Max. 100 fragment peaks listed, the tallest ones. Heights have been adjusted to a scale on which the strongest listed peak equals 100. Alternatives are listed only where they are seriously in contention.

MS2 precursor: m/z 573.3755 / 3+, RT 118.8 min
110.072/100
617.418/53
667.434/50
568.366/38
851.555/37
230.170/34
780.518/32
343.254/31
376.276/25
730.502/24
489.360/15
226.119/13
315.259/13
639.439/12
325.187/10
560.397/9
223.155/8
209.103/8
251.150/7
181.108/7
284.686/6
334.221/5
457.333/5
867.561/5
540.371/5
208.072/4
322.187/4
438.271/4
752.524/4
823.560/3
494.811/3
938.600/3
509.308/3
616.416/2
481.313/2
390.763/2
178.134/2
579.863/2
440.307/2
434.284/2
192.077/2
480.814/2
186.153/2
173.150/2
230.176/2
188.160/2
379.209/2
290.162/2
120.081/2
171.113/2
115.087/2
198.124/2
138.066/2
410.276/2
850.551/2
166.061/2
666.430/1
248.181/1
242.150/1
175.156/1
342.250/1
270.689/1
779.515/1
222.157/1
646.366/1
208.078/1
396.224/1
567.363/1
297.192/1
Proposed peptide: [TMT6plex]-LPQVLAHLGALK[TMT6plex]
Confidence in the match: 0.99
Precursor mass error: +1.5 ppm; Intensity explained: 90%; Bonds covered: 11 of 11; Protein: Queuosine 5'-phosphate N-glycosylase/hydrolase (QNG1, Q5T6V5); Location: 242-253; Species: Homo sapiens; Order not fixed by the main ion series: none
Ions assigned: y1+ at 376.276; y2+ at 489.360; y3+ at 560.397; y4+ at 617.418; y5+ at 730.502; y6+ at 867.561; y6++ at 434.284; y7+ at 938.600; b1+ at 343.254; b2+ at 440.307; b3+ at 568.366; b4+ at 667.434; b5+ at 780.518; b6+ at 851.555; b7++ at 494.811; b9++ at 579.863; a1+ at 315.259; a3+ at 540.371; a4+ at 639.439; a5+ at 752.524; a6+ at 823.560; int(LG) at 171.113; int(AH-CO) at 181.108; int(PQ-CO) at 198.124; int(AH) at 209.103; int(HL-CO) at 223.155; int(PQ) at 226.119; int(LGA) at 242.150; int(HL) at 251.150; int(LAH) at 322.187; int(PQV) at 325.187; int(AHLG) at 379.209; int(PQVL) at 438.271; int(PQVLA) at 509.308; int(PQVLAH) at 646.366; immonium H at 110.072; tag ion at 230.170

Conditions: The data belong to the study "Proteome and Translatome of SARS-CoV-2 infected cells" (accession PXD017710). This sample is of Homo sapiens origin. The sample: run type: fraction series; material: cells; fraction: 8. Protein cleavage by trypsin. Instrument = Q Exactive HF; fragmentation = HCD.